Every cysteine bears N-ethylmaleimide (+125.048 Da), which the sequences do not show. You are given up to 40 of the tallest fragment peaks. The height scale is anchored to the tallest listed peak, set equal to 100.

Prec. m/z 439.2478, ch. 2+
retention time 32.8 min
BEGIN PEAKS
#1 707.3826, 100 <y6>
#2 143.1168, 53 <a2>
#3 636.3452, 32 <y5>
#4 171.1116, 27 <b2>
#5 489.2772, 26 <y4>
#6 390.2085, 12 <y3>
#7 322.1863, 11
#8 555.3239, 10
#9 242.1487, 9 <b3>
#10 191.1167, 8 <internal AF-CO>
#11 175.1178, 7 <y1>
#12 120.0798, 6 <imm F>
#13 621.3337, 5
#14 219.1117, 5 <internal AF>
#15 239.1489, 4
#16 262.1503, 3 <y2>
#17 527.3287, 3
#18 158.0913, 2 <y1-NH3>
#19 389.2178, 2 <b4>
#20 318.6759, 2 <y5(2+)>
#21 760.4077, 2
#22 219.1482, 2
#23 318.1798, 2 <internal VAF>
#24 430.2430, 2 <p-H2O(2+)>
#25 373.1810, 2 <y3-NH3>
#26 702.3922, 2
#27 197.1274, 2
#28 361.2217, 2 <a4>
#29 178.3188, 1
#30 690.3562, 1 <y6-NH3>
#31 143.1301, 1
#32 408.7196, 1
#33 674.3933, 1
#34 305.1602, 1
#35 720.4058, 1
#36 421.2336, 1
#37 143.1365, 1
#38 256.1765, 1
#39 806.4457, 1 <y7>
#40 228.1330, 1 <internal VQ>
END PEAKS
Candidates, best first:
1) AVAFVQSR [almost certain, 99%]
Chemical formula: C39H64N12O11; Explained intensity: 86%; Bond coverage: 7 of 7; Observed mass: 876.481 Da; Order not fixed by the main ion series: none

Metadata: Species listed for the study: Yarrowia lipolytica and Rhodotorula toruloides. Conditions of this sample: strain: IFO0880; material: cells; method: label-free data-dependent acquisition, Orbitrap Fusion Lumos. Proteins were cut into peptides with trypsin. The fragments were produced by HCD.